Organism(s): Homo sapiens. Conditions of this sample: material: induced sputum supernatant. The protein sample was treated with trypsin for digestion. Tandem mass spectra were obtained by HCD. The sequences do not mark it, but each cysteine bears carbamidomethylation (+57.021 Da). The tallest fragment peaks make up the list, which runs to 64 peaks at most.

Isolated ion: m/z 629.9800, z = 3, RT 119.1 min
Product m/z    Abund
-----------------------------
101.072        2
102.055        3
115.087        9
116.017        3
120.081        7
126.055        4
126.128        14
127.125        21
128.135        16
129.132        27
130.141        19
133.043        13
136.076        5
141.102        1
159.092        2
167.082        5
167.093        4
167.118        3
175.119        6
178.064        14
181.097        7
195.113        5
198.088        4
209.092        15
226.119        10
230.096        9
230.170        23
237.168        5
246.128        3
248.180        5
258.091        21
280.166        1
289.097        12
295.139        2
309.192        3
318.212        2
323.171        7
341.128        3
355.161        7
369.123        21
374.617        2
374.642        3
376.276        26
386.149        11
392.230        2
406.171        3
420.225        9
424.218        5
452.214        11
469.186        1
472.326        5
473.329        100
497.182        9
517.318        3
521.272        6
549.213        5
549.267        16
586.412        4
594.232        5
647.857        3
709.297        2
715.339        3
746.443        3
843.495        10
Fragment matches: b2 209.092 | b3 369.123 | b4 497.182 | b5 594.232 | a2 181.097 | a3 341.128 | a4 469.186 | Q immonium 101.072 | E immonium 102.055 | C(cam) immonium 133.043
Potential peptides:
* (pyro)-QPCQPPPQEPCIPKTK, fair
Observed mass: 1886.918 Da